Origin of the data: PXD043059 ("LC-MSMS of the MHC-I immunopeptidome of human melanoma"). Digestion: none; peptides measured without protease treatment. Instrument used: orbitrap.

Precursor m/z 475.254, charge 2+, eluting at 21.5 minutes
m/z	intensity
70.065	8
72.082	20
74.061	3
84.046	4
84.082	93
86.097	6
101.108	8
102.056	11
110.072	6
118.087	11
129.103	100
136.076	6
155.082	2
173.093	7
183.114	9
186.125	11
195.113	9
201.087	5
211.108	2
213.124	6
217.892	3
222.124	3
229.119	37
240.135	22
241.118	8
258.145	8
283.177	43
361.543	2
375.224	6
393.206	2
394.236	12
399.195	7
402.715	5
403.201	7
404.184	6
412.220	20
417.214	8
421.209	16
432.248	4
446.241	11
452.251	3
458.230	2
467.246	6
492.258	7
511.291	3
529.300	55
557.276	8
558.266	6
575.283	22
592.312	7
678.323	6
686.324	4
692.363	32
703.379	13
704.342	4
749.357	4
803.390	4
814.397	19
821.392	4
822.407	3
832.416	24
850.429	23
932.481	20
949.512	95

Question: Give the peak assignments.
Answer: y1+ +V (118.087) | y3+ +KE (375.224) | y4+ +G (432.248) | y5+ +P (529.300) | y6+ +Y (692.363) | b2+ +KE (258.145) | b3+ +Y (421.209) | b5+ +PG (575.283) | b6+ +K (703.379) | b7+ +E (832.416) | y2-H2O+ (229.119) | y5-H2O+ (511.291) | y7-H2O+ (803.390) | b2-H2O+ (240.135) | b2-NH3+ (241.118) | b3-H2O+ (403.201) | b3-NH3+ (404.184) | b5-H2O+ (557.276) | a1+ (101.108) | int(PGK) (283.177) | int(PGKE) (412.220) | int(YPGK) (446.241) | imm. P (70.065) | imm. V (72.082) | imm. E-H2O (84.046) | imm. K-NH3 (84.082) | imm. E (102.056) | imm. Y (136.076)

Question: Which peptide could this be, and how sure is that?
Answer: KEYPGKEV (confidence 99%)

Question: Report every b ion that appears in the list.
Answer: b2, b3, b5, b6 and b7.

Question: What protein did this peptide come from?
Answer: Exocyst complex component 1 (EXOC1, Q9NV70), residues 814 to 821.

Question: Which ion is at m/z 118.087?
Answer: The m/z 118.087 peak is y1+, meaning the last residue (V), charge 1+.

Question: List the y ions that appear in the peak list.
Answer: y1, y3, y4, y5 and y6.